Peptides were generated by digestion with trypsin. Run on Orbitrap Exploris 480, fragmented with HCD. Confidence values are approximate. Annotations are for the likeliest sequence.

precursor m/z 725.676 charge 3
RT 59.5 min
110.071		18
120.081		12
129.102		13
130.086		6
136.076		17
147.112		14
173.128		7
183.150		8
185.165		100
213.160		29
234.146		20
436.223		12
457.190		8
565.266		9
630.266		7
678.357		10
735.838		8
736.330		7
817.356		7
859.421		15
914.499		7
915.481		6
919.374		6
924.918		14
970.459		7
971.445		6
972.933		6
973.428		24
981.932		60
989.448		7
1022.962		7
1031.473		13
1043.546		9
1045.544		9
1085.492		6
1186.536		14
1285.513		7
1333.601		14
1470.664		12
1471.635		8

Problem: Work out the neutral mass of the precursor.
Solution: 2174.006 Da. Working: subtract the proton mass 1.00728 from the m/z, then multiply by 3.

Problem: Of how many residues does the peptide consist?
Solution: Length: 18 residues.

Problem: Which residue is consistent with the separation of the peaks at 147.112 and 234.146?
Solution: The gap is 87.034, which matches serine (S), residue mass 87.032.

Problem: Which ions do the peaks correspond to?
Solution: 147.112 y1 +K, 234.146 y2 +S, 436.223 y4 +CV, 565.266 y5 +E, 678.357 y6 +L, 970.459 y8 +EY, 1085.492 y9 +D, 1186.536 y10 +T, 1333.601 y11 +F, 1470.664 y12 +H, 735.838 y12^2, 817.356 y13^2 +Y, 924.918 y15^2 +SQ, 981.932 y16^2 +N, 1031.473 y17^2 +V, 213.160 b2 +LV, 971.445 b16^2, 129.102 y1-H2O, 130.086 y1-NH3, 972.933 y16-H2O^2, 973.428 y16-NH3^2, 1022.962 y17-NH3^2, 185.165 a2, 110.071 imm. H, 120.081 imm. F, 136.076 imm. Y

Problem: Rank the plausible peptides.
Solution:
1) LVNSQYHFTDEYLECVSK: very high, 99%

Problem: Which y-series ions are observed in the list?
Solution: y1, y2, y4, y5, y6, y8, y9, y10, y11, y12, y13, y15, y16 and y17.

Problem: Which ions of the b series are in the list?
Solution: b2 and b16.

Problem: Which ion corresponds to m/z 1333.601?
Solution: mz=1333.601; ion=y11; description=the last 11 residues (FTDEYLECVSK), charge 1+